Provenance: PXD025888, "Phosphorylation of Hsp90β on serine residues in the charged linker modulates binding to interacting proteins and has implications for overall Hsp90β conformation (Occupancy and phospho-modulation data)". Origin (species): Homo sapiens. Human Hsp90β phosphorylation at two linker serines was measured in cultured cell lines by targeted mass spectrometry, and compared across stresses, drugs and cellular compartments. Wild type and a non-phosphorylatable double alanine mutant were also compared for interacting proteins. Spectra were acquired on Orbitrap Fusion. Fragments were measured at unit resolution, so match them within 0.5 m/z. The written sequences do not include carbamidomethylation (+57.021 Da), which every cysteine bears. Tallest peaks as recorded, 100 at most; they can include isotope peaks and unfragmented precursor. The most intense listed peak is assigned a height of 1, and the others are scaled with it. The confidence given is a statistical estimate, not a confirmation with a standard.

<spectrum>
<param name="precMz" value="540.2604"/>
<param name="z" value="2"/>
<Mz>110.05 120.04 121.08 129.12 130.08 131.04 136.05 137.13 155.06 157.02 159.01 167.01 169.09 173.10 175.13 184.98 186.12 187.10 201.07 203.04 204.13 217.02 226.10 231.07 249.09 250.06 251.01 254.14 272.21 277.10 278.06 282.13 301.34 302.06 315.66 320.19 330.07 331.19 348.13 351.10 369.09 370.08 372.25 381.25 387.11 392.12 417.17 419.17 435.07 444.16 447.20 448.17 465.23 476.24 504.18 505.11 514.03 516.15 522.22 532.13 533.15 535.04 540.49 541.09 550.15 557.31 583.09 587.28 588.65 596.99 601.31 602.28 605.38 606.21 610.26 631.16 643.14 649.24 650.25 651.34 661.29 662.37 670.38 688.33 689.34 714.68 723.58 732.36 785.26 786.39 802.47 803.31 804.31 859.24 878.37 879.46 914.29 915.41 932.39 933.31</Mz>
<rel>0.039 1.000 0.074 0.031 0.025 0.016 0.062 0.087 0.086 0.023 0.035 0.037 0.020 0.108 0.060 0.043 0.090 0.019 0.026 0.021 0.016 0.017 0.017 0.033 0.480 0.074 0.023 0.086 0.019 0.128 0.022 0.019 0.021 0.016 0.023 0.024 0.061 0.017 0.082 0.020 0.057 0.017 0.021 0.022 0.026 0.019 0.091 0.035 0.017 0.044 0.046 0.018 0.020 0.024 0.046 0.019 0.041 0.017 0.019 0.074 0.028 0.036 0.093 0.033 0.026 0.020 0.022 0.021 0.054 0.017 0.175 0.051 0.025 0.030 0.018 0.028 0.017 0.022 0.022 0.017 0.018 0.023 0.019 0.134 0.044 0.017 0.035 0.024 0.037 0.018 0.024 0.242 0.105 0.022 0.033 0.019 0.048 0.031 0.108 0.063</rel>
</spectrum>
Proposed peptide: FEDSPSYVK(+8)
Probability correct: 99%
Molecular formula: C43[13C]6H70N8[15N]2O17
Monoisotopic mass: 1078.5062 Da
Taxon: Homo sapiens
Measured neutral mass: 1078.506 Da
What each peak is: a2 (249.09), y7 (803.31), y5 (601.31), y6 (688.33), b2 (277.10), y8 (932.39), y7 isotope (804.31), y3 (417.17), y1-H2O (137.13), y1 (155.06), y2 (254.14), y8 isotope (933.31), Imm-Y (136.05), y5 isotope (602.28), y8-H2O (914.29), y4 (504.18), y6 isotope (689.34), y7-H2O (785.26), y4 isotope (505.11)